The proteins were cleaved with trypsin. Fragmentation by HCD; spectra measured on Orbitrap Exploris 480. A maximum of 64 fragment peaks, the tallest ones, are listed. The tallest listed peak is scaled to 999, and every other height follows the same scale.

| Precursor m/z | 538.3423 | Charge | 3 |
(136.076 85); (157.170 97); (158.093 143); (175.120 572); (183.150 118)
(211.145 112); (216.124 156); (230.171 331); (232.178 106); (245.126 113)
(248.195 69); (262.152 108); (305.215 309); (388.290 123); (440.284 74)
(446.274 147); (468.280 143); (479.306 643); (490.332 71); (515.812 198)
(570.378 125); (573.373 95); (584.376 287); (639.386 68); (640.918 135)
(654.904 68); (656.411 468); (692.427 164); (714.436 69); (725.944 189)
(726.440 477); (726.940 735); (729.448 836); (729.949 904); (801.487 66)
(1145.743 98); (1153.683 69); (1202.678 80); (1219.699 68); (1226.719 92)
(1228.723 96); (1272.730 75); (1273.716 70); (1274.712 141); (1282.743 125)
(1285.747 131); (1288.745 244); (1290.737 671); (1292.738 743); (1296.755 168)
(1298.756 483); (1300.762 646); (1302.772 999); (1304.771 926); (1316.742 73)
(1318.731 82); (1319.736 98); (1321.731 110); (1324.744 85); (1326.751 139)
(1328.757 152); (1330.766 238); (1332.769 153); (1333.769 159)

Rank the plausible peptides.
(+304.21)-YGK(+304.21)PILASR
Probability: 99%

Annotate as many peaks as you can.
136.08 immonium Y | 158.09 y1-NH3 | 175.12 y1 | 245.13 y2-NH3 | 262.15 y2 | 305.22 cleaved tag | 440.28 a1 | 446.27 y4 | 468.28 b1 | 479.31 b3 2+ | 573.37 y8 2+ | 584.38 b5 2+ | 639.39 y6-NH3 | 640.92 b6 2+ | 656.41 y6 | 1145.74 y8

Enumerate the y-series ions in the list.
y1, y2, y4, y6 and y8.

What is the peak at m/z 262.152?
The peak at m/z 262.152 is the ion y2, which here means the last 2 residues (SR), charge 1+.

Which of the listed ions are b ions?
b1, b3, b5 and b6.

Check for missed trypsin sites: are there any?
No missed sites.